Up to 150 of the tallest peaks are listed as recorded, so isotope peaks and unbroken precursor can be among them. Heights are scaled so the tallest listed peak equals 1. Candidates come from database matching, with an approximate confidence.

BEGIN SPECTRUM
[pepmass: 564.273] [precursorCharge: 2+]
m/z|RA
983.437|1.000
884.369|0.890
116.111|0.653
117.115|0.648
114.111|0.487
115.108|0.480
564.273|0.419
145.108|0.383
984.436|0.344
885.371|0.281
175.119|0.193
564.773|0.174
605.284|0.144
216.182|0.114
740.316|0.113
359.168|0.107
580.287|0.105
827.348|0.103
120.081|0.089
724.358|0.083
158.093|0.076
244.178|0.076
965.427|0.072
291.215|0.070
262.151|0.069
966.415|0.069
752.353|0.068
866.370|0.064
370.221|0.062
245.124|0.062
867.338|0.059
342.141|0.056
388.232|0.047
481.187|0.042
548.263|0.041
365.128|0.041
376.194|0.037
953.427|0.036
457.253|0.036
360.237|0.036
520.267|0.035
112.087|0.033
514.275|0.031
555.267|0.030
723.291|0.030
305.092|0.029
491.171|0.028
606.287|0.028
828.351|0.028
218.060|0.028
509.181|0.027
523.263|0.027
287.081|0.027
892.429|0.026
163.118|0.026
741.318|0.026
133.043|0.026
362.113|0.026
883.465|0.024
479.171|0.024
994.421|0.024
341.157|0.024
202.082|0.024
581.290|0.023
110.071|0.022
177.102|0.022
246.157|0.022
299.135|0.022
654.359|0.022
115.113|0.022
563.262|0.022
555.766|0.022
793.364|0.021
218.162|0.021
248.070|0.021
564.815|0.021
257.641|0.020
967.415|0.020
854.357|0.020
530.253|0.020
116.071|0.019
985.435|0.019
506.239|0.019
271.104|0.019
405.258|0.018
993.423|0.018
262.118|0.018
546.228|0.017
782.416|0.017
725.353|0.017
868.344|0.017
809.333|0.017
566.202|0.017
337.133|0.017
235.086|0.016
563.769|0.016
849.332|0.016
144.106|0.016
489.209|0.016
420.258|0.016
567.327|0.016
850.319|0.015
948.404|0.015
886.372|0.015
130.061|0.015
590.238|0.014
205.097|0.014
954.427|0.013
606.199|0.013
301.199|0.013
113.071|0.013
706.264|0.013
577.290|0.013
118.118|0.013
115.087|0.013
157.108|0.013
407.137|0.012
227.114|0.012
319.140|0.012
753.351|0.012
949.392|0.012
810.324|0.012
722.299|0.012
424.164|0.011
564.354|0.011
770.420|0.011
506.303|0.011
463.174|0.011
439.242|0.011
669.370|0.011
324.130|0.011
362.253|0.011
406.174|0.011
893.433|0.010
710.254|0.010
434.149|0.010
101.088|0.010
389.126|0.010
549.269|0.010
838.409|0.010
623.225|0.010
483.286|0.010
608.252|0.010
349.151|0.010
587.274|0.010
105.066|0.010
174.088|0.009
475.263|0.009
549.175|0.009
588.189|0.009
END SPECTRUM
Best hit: [iTRAQ4plex]-VGSC[Carbamidomethyl]GFNSR
Probability: 0.99
Modifications: an iTRAQ 4-plex tag on the N-terminus and carbamidomethylation on C4
Elemental formula: C43[13C]3H74N15[15N]O15S
Share of listed intensity explained: 71%
Source protein: Long-chain fatty acid transport protein 1 (Slc27a1, Q60714)
Location: 403-411
Taxon: Mus musculus
Observed mass: 1126.531 Da
Fragment assignments: y1 at 175.119, y2 at 262.151, y3 at 376.194, y4 at 523.263, y5 at 580.287, y6 at 740.316, y7 at 827.348, y8 at 884.369, b1 at 244.178, b2 at 301.199, b3 at 388.232, b4 at 548.263, b5 at 605.284, b6 at 752.353, b8 at 953.427, y1-H2O at 157.108, y1-NH3 at 158.093, y2-NH3 at 245.124, y3-NH3 at 359.168, y4-NH3 at 506.239, y6-H2O at 722.299, y6-NH3 at 723.291, y7-H2O at 809.333, y7-NH3 at 810.324, y8-NH3 at 867.338, b3-H2O at 370.221, b4-H2O at 530.253, b5-H2O at 587.274, a1 at 216.182, a3 at 360.237, a4 at 520.267, a5 at 577.290, a6 at 724.358, p-H2O++ at 555.267, p++ at 564.273, int(NS-CO) at 174.088, int(GF-CO) at 177.102, int(NS) at 202.082, int(GF) at 205.097, int(C[Carbamidomethyl]G) at 218.060, int(SC[Carbamidomethyl]) at 248.070, int(FN) at 262.118, int(GSC[Carbamidomethyl]-H2O) at 287.081, int(GSC[Carbamidomethyl]) at 305.092, int(GFN) at 319.140, int(FNS) at 349.151, int(GSC[Carbamidomethyl]G) at 362.113, int(C[Carbamidomethyl]GF) at 365.128, int(GFNS) at 406.174, int(C[Carbamidomethyl]GFN) at 479.171, immonium R-NH3 at 112.087, immonium F at 120.081, immonium C(cam) at 133.043, intact tag at 145.108, reporter at 114.111, reporter at 115.108, reporter at 115.113, reporter at 116.111, reporter at 117.115, reporter isotope at 118.118, b4 isotope at 549.269, p-H2O++ isotope at 555.766, p++ isotope at 564.773, y5 isotope at 581.290, b5 isotope at 606.287, y6 isotope at 741.318, b6 isotope at 753.351, y7 isotope at 828.351, y8-NH3 isotope at 868.344, y8 isotope at 885.371, y8 2nd isotope at 886.372, b8 isotope at 954.427

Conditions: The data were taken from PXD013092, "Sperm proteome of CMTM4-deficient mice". Organism of origin: Mus musculus. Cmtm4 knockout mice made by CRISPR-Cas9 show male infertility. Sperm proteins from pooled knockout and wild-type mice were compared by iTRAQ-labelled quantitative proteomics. Conditions of this sample: material: sperm; itraq mix: Cmtm4 knockout and wild type. Peptides were produced with trypsin as the protease. The mass spectrometer used for acquisition was Q Exactive.